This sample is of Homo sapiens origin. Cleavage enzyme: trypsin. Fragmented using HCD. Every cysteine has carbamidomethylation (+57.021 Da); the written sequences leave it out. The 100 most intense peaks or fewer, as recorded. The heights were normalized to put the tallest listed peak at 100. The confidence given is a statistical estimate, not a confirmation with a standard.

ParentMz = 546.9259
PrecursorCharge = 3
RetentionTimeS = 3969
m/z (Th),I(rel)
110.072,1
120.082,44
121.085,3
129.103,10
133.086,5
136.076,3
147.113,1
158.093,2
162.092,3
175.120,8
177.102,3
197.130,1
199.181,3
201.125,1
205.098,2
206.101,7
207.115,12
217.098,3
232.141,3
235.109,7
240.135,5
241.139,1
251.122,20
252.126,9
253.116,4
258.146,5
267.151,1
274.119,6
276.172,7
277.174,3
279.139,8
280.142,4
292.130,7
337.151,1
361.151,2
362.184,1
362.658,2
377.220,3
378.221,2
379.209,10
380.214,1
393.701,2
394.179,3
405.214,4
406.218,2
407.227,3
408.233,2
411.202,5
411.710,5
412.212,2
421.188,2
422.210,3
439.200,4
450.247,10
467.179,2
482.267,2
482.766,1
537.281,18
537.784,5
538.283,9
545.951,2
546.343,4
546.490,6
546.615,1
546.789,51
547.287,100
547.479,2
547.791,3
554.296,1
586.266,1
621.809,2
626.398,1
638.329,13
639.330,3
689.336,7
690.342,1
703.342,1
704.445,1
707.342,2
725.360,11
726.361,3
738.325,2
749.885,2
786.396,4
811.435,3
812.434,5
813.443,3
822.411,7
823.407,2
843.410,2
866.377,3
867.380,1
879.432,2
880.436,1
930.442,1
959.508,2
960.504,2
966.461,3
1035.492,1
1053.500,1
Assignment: FSGFFSSGPSTSAFGR (99%)
Precursor error: +5.1 ppm | Share of listed intensity explained: 38% | Bonds covered: 14 of 15 | Protein: Pleckstrin homology domain-containing family G member 5 (PLEKHG5, O94827) | Protein positions: 250-265 | Precursor neutral mass: 1637.756 Da
Identified fragments:
175.12 → y1
232.14 → y2
379.21 → y3
450.25 → y4
537.28 → y5
638.33 → y6
725.36 → y7
822.41 → y8
411.71 → y8(2+)
879.43 → y9
966.46 → y10
1053.50 → y11
235.11 → b2
292.13 → b3
439.20 → b4
586.27 → b5
158.09 → y1-NH3
362.18 → y3-NH3
707.34 → y7-H2O
1035.49 → y11-H2O
217.10 → b2-H2O
274.12 → b3-H2O
421.19 → b4-H2O
207.12 → a2
411.20 → a4
177.10 → int. GF-CO
205.10 → int. GF
120.08 → imm. F
121.09 → imm. F+i
380.21 → y3+i
412.21 → y8(2+)+i
538.28 → y5+i
639.33 → y6+i
726.36 → y7+i
823.41 → y8+i
880.44 → y9+i